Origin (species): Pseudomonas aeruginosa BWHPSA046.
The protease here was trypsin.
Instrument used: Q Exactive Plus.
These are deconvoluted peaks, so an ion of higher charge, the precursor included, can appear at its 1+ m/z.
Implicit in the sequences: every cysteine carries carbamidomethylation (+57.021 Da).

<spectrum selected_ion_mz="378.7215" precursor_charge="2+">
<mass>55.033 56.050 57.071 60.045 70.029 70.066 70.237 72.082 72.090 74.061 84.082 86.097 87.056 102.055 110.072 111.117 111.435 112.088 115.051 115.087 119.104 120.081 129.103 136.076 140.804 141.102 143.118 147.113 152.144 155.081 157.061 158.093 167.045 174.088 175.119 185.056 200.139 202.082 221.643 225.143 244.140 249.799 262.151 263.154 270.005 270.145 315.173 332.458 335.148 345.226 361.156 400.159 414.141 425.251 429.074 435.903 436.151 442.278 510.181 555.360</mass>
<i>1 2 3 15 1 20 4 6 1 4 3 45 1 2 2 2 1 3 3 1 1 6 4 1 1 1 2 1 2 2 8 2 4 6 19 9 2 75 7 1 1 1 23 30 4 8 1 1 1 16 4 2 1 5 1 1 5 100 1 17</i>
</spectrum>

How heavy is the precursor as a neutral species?
Multiplying (m/z − 1.00728) by 2 gives a neutral mass of 755.428 Da.

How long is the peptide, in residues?
7 residues long.

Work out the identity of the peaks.
| m/z | ion |
|---|---|
| 175.119 | y1 +R |
| 345.226 | y3 +GL |
| 442.278 | y4 +P |
| 221.643 | y4^2 |
| 555.360 | y5 +L |
| 202.082 | b2 +SN |
| 158.093 | y1-NH3 |
| 425.251 | y4-NH3 |
| 185.056 | b2-NH3 |
| 60.045 | a1 |
| 174.088 | a2 |
| 155.081 | internal PG |
| 70.066 | immonium P |
| 86.097 | immonium L/I |
| 87.056 | immonium N |
| 112.088 | immonium R-NH3 |

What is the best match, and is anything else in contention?
SNLPGLR (prob. 85%) / anything else (prob. 15%)

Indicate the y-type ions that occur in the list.
y1, y3, y4 and y5.